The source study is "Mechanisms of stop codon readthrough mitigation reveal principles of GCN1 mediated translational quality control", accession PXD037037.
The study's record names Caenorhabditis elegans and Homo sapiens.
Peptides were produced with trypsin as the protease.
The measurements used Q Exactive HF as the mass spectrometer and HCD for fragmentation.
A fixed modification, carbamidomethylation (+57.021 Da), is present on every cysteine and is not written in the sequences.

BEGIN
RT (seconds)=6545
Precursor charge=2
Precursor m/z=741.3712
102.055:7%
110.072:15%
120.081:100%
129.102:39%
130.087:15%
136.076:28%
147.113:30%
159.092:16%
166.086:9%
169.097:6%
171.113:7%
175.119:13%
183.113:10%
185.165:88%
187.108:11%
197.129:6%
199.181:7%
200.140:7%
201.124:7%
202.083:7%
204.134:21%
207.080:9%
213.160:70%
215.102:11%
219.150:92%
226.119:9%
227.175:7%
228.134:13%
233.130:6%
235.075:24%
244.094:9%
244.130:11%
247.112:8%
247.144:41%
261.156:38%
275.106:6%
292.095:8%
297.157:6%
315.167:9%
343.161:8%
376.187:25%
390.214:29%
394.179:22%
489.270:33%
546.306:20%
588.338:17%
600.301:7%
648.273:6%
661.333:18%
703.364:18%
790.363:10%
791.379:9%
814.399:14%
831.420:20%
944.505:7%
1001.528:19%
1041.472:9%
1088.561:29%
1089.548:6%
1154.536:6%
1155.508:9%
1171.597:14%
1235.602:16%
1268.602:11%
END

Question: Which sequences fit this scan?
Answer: FVM(ox)SGIQDVLDNK
ID confidence: 0.99
Not ruled out: -

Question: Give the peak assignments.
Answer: 120.081 is imm. F | 129.102 is y1-H2O | 130.087 is y1-NH3 | 147.113 is y1 | 171.113 is int GI | 185.165 is int VL-CO | 187.108 is int DV-CO | 207.080 is int M(ox)S-CO | 213.160 is int VL | 215.102 is int DV | 219.150 is a2 | 235.075 is int M(ox)S | 244.094 is int QD | 244.130 is y2-NH3 | 247.112 is int VM(ox) | 247.144 is b2 | 261.156 is y2 | 292.095 is int M(ox)SG | 343.161 is int QDV | 376.187 is y3 | 394.179 is b3 | 489.270 is y4 | 588.338 is y5 | 703.364 is y6 | 814.399 is y7-NH3 | 831.420 is y7 | 944.505 is y8 | 1001.528 is y9 | 1088.561 is y10 | 1089.548 is b10-NH3 | 1171.597 is y11-CH4SO | 1235.602 is y11

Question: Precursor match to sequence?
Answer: The calculated m/z equals 741.3689; accordingly, the error equals +3.1 ppm.

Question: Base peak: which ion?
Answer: At m/z 120.081: imm. F, corresponding to the immonium ion of phenylalanine.